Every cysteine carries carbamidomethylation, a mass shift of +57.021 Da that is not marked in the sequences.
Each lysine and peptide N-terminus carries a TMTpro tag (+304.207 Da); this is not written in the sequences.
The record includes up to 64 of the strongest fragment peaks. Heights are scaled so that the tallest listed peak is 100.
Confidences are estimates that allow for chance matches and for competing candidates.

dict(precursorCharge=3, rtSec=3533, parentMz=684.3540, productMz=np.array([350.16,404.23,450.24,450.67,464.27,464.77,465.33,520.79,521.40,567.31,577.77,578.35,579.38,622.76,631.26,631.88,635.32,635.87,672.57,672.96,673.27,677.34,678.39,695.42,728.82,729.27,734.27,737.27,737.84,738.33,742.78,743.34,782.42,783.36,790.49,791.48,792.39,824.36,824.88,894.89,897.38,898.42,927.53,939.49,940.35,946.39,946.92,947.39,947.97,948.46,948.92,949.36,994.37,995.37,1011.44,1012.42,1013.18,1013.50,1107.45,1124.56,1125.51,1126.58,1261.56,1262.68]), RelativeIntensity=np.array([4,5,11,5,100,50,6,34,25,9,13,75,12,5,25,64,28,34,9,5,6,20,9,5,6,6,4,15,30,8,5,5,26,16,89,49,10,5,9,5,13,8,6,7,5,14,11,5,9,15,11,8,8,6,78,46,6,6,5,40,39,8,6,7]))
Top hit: TGDVLHINDSQYSAAR
Match confidence: 99%
Next best: n/a
Molecular formula: C81[13C]7H140N24[15N]2O30
Calculated monoisotopic mass: 2050.0404 Da
Bonds covered: 9 of 15
Protein: Uncharacterized protein (KY5_6407c, A0A291QJ05)
Taxon: Streptomyces formicae
Residues the ladder does not order: T1-D3, V4-L5, S13-R16
Interpreted peaks:
| m/z | ion |
|---|---|
| 404.23 | y4 |
| 567.31 | y5 +Y |
| 695.42 | y6 +Q |
| 782.42 | y7 +S |
| 897.38 | y8 +D |
| 1011.44 | y9 +N |
| 1124.56 | y10 +I |
| 1261.56 | y11 +H |
| 631.26 | y11²⁺ |
| 737.84 | y13²⁺ +VL |
| 578.35 | b3 +TGD |
| 790.49 | b5 +VL |
| 927.53 | b6 +H |
| 464.27 | b6²⁺ |
| 520.79 | b7²⁺ +I |
| 577.77 | b8²⁺ +N |
| 635.32 | b9²⁺ +D |
| 824.88 | b12²⁺ +SQY |
| 677.34 | b4 or y6-H2O |
| 579.38 | b3 isotope |
| 783.36 | y7 isotope |
| 791.48 | b5 isotope |
| 898.42 | y8 isotope |
| 1012.42 | y9 isotope |

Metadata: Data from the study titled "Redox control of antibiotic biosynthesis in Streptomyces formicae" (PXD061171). Taxonomy: Streptomyces formicae. Peptides were produced with trypsin as the protease. Spectra were recorded on Orbitrap Eclipse using CID fragmentation. Fragments were measured at unit resolution, so match them within 0.5 m/z.